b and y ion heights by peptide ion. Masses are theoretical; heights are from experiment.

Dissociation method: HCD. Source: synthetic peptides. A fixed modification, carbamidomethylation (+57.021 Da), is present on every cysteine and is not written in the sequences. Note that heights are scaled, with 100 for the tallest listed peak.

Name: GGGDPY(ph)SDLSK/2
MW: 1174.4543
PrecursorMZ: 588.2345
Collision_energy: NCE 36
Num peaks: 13
115.0502 14 b2
147.1128 11 y1
172.0717 20 b3
234.1448 14 y2
287.0986 13 b4
347.2289 10 y3
445.1888 100 y7++
462.2558 4 y4
502.7023 4 y8++
549.2878 10 y5
792.3175 10 y6
889.3703 44 y7
1004.3972 1 y8

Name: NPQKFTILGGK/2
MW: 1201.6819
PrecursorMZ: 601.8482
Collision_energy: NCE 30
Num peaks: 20
147.1128 23 y1
204.1343 35 y2
261.1557 100 y3
358.6899 2 b6++
374.2398 51 y4
415.2320 2 b7++
432.2711 2 y8++
468.2565 28 b4
487.3239 13 y5
496.3004 1 y9++
544.8268 58 y10++
588.3715 21 y6
615.3250 15 b5
716.3726 13 b6
735.4399 47 y7
829.4567 28 b7
863.5349 3 y8
942.5407 25 b8
999.5622 9 b9
1056.5836 6 b10

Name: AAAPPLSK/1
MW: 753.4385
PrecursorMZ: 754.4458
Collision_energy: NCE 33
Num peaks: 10
143.0815 2 b2
214.1186 4 b3
234.1448 5 y2
311.1714 4 b4
408.2242 2 b5
444.2816 17 y4
521.3082 5 b6
541.3344 100 y5
608.3402 4 b7
612.3715 12 y6

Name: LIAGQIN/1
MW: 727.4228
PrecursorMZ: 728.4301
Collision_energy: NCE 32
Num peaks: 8
133.0608 35 y1
227.1754 98 b2
246.1448 79 y2
298.2125 32 b3
355.2340 16 b4
483.2926 100 b5
502.2620 16 y5
596.3766 14 b6

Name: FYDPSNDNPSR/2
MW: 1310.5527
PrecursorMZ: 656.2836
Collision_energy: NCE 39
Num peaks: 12
175.1190 20 y1
262.1510 3 y2
311.1390 7 b2
359.2037 26 y3
426.1660 4 b3
443.7043 6 y8++
473.2467 60 y4
588.2736 9 y5
702.3165 14 y6
789.3486 30 y7
886.4013 100 y8
1001.4283 10 y9

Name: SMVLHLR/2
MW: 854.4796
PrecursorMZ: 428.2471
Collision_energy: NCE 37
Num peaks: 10
175.1190 69 y1
219.0798 66 b2
269.6766 15 y4++
288.2030 32 y2
318.1482 8 b3
319.2108 2 y5++
425.2619 71 y3
538.3460 100 y4
637.4144 94 y5
768.4549 5 y6

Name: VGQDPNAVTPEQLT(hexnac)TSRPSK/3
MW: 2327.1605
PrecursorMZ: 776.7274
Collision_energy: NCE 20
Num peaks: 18
157.0972 2 b2
285.1557 15 b3
331.1976 2 y3
400.1827 53 b4
497.2354 1 b5
610.8277 1 y9++
682.3155 5 b7
723.8754 5 y11++
774.3992 20 y12++
781.3839 8 b8
823.9334 7 y13++
859.4520 2 y14++
916.4734 5 y15++
964.9998 100 y16++
999.4924 2 b17++
1022.5133 37 y17++
1115.0533 8 y19++
1349.6696 5 b13

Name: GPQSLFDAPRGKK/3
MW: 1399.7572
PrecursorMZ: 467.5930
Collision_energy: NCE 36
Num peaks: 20
147.1128 29 y1
155.0815 70 b2
275.2078 2 y2
283.1401 11 b3
293.1952 5 y5++
328.7137 49 y6++
332.2292 5 y3
370.1721 6 b4
386.2272 13 y7++
459.7614 59 y8++
488.3304 3 y4
516.3035 17 y9++
559.8195 23 y10++
585.3831 59 y5
623.8488 6 y11++
656.4202 100 y6
771.4471 83 y7
918.5156 71 y8
1031.5996 11 y9
1118.6317 6 y10

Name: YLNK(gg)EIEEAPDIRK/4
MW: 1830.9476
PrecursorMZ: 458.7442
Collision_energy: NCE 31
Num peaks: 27
147.1128 6 y1
208.6526 16 y3++
277.1547 23 b2
303.2139 7 y2
314.6925 97 y5++
317.1714 2 b4++
350.2110 30 y6++
381.6927 3 b5++
391.1976 6 b3
414.7323 10 y7++
416.2980 61 y3
479.2536 25 y8++
481.2597 3 y11+++
519.2740 4 y12+++
531.3250 25 y4
535.7957 14 y9++
556.9687 1 y13+++
600.3170 9 y10++
628.3777 100 y5
633.3355 4 b4
699.4148 27 y6
721.3859 4 y11++
762.3781 13 b5
778.4073 2 y12++
828.4574 16 y7
875.4622 1 b6
957.5000 8 y8

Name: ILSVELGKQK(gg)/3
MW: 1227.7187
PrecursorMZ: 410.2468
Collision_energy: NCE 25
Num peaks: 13
227.1754 54 b2
261.1557 17 y1
389.2143 15 y2
408.7323 7 y6++
458.2665 12 y7++
501.7826 24 y8++
517.3093 29 y3
542.3184 10 b5
558.3246 21 y9++
574.3307 100 y4
687.4148 70 y5
816.4574 69 y6
915.5258 12 y7

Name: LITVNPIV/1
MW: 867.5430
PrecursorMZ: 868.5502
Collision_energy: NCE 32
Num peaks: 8
227.1754 27 b2
231.1703 8 y2
328.2231 100 y3
427.2915 7 b4
442.2660 31 y4
541.3344 14 y5
638.3872 6 b6
751.4713 1 b7

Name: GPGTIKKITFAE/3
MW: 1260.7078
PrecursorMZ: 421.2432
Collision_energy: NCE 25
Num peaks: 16
148.0604 100 y1
155.0815 21 b2
212.1030 7 b3
219.0975 21 y2
313.1506 9 b4
426.2347 5 b5
448.7818 3 b9++
475.2895 10 y8++
522.3160 15 b10++
525.8134 3 y9++
554.3297 75 b6
557.8346 38 b11++
602.8505 8 y11++
708.3926 6 y6
795.5087 5 b8
896.5564 2 b9

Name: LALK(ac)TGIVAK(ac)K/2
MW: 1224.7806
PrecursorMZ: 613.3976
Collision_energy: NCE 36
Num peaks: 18
147.1128 21 y1
185.1284 58 b2
298.2125 11 b3
317.2183 78 y2
370.2393 1 b7++
388.2554 78 y3
464.7949 7 y8++
468.3181 7 b4
487.3239 49 y4
521.3370 2 y9++
569.3657 1 b5
600.4079 12 y5
626.3872 6 b6
657.4294 53 y6
758.4771 100 y7
928.5826 36 y8
1041.6666 14 y9
1112.7037 4 y10